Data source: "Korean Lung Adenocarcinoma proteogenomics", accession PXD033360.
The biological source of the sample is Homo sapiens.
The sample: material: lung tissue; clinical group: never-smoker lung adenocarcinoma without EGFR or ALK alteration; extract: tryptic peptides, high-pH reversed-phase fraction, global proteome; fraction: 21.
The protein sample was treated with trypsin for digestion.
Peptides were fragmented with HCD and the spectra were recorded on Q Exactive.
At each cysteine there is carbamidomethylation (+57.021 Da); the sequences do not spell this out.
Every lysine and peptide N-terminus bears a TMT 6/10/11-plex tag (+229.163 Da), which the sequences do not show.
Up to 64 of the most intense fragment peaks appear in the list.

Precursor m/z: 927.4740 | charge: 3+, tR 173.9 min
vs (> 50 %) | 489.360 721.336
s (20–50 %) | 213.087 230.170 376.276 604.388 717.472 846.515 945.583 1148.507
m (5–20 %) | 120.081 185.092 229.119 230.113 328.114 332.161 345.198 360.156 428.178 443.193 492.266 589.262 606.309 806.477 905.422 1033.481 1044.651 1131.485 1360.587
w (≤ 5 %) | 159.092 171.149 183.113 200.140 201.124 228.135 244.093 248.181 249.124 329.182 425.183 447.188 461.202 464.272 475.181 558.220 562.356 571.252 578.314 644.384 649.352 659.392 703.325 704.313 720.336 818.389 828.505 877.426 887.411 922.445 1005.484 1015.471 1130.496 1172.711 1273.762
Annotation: 376.28 [y1]; 489.36 [y2]; 604.39 [y3]; 717.47 [y4]; 846.52 [y5]; 945.58 [y6]; 1044.65 [y7]; 1172.71 [y8]; 1273.76 [y9]; 345.20 [b1]; 492.27 [b2]; 606.31 [b3]; 721.34 [b4]; 818.39 [b5]; 905.42 [b6]; 1033.48 [b7]; 1148.51 [b8]; 1360.59 [b10]; 828.51 [y5-H2O]; 703.33 [b4-H2O]; 704.31 [b4-NH3]; 887.41 [b6-H2O]; 1015.47 [b7-H2O]; 1130.50 [b8-H2O]; 1131.49 [b8-NH3]; 464.27 [a2]; 578.31 [a3]; 877.43 [a6]; 1005.48 [a7]; 185.09 [int PS]; 200.14 [int QV-CO]; 201.12 [int VE-CO]; 213.09 [int DP]; 228.14 [int QV]; 229.12 [int VE]; 230.11 [int TQ]; 244.09 [int QD]; 249.12 [int FT]; 328.11 [int DPD]; 329.18 [int TQV]; 360.16 [int PDF]; 428.18 [int DPSQ]; 461.20 [int PDFT]; 475.18 [int DPDF]; 589.26 [int PDFTQ]; 120.08 [Imm-F]; 230.17 [cleaved tag]
Putative peptide: DFNDPSQDPDFTQVVELDLK
Posterior probability: 0.99
Modifications: only the fixed ones | Chemical formula: C118[13C]8H192N26[15N]2O42 | Theoretical neutral mass: 2779.3958 Da | Mass error: +1.6 ppm | Backbone bonds with an ion: 18 of 19 | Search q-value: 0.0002 | Species: Homo sapiens